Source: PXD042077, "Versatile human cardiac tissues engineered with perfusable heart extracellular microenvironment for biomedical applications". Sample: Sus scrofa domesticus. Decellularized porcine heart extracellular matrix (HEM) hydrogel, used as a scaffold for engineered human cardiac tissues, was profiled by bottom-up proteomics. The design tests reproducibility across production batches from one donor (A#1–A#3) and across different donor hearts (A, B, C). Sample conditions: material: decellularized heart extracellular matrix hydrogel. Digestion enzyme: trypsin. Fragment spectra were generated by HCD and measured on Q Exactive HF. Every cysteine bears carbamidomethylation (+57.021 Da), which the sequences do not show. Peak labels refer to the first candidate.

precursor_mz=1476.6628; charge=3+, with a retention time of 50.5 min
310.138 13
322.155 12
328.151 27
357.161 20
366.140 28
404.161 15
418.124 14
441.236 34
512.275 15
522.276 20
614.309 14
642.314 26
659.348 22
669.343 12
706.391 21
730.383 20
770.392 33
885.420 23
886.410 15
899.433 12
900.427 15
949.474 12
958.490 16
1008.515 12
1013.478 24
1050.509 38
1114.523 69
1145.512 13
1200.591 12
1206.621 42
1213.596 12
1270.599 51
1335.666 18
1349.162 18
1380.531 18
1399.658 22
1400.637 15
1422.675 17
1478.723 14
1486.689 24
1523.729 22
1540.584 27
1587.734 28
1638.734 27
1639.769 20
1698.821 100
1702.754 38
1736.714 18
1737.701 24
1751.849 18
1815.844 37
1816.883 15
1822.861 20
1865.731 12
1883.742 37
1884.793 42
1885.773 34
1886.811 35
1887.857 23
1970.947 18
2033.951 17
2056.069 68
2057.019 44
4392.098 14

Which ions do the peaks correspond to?
y2 +M(+15.99)R = 322.155, y4 +SL = 522.276, y5 +F = 669.343, y6 +T = 770.392, y7 +D = 885.420, y8 +Q = 1013.478, y9 +T = 1114.523, y10 +V = 1213.596, y11 +G = 1270.599, y12 +E = 1399.658, y13 +S = 1486.689, y14 +T = 1587.734, y15 +D = 1702.754, y16 +L = 1815.844, y18 +FA = 2033.951, b3 +DKC = 404.161, b11 = 1380.531, b12 +C = 1540.584, b14 +PV = 1736.714, b15 +F = 1883.742, y6-CH4SO = 706.391, y8-CH4SO = 949.474, y11-CH4SO = 1206.621, y12-CH4SO = 1335.666, y14-CH4SO = 1523.729, y16-CH4SO = 1751.849, y16-H2O²⁺ = 899.433, b15-H2O = 1865.731, int PTE-H2O = 310.138, int PTE = 328.151, int CPV = 357.161, int CPC = 418.124, int PTEL = 441.236, int PTELA = 512.275

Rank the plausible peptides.
DKCPCCYGPLECPVFPTELAFALDTSEGVTQDTFSLM(+15.99)R [confident]

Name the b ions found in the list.
b3, b11, b12, b14 and b15.

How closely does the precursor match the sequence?
The computed m/z is 1476.6594; the error is therefore +2.3 ppm.